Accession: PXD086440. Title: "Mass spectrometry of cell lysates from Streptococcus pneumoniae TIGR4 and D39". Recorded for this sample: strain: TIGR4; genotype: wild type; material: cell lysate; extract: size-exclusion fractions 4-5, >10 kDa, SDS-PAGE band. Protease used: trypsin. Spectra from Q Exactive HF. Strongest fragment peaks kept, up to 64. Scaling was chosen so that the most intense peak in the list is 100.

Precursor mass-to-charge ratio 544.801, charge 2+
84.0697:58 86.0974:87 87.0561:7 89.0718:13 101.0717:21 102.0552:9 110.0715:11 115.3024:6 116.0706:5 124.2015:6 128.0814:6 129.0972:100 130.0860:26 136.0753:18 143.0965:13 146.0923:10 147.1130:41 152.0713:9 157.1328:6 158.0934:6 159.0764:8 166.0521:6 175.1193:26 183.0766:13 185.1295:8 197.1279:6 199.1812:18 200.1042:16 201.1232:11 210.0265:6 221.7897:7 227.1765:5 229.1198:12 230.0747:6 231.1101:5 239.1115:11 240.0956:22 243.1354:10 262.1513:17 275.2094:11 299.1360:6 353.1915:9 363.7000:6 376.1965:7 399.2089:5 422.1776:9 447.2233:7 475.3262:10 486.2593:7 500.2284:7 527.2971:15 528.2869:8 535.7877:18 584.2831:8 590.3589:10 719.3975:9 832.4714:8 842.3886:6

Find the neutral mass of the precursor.
In daltons, 1087.587, from (m/z − 1.00728) × 2.

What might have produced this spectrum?
* QQLEDSLKK, 99%

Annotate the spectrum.
147.1130 -> y(1) | 275.2094 -> y(2) | 475.3262 -> y(4) | 590.3589 -> y(5) | 719.3975 -> y(6) | 832.4714 -> y(7) | 130.0860 -> y(1)-NH3 | 239.1115 -> b(2)-H2O | 240.0956 -> b(2)-NH3 | 101.0717 -> a(1) | 86.0974 -> immonium L/I | 102.0552 -> immonium E

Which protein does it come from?
Immunoglobulin A1 protease (iga, Q97QP7, Streptococcus pneumoniae), residues 1313 to 1321.

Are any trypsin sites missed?
Missed after K8; count 1.

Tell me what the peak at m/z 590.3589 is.
Identity of m/z 590.3589: y(5) - the last 5 residues (DSLKK), charge 1+.